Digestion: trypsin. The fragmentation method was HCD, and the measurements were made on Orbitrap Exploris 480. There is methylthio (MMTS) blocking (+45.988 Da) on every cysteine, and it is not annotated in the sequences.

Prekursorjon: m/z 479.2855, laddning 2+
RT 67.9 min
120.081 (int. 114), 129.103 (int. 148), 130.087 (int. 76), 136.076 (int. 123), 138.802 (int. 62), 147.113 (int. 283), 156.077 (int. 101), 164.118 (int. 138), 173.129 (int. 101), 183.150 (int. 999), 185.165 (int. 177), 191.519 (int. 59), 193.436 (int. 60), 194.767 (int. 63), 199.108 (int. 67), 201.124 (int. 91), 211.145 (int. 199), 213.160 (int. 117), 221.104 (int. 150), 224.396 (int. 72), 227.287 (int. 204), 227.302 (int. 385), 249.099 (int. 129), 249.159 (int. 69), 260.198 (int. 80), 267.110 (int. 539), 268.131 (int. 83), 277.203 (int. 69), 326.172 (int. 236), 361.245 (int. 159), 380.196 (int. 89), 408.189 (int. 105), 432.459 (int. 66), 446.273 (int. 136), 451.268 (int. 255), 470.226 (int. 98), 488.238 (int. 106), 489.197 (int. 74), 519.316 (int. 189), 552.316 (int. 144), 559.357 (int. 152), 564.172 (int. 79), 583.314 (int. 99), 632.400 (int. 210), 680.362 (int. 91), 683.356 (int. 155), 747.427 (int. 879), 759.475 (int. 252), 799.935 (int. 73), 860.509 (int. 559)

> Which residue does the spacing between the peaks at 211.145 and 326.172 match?
It works out to 115.027, which fits aspartate (D) (residue mass 115.027).

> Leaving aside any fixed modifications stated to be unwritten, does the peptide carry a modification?
No, nothing to report.

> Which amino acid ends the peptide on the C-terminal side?
Lysine, K.

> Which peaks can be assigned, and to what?
y1 = 147.11; y2 = 260.20; y3 = 361.25; y5 = 519.32; y6 = 632.40; y7 = 747.43; y8 = 860.51; b2 = 211.15; b3 = 326.17; y1-H2O = 129.10; y1-NH3 = 130.09; b7-H2O = 680.36; a2 = 183.15; int(LS-CO) = 173.13; int(LS) = 201.12

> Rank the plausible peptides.
PLDLSATLK [0.99]

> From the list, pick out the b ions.
b2 and b3.

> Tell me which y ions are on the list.
y1, y2, y3, y5, y6, y7 and y8.

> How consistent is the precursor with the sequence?
theoretical_mz=479.2844; error=+2.3 ppm.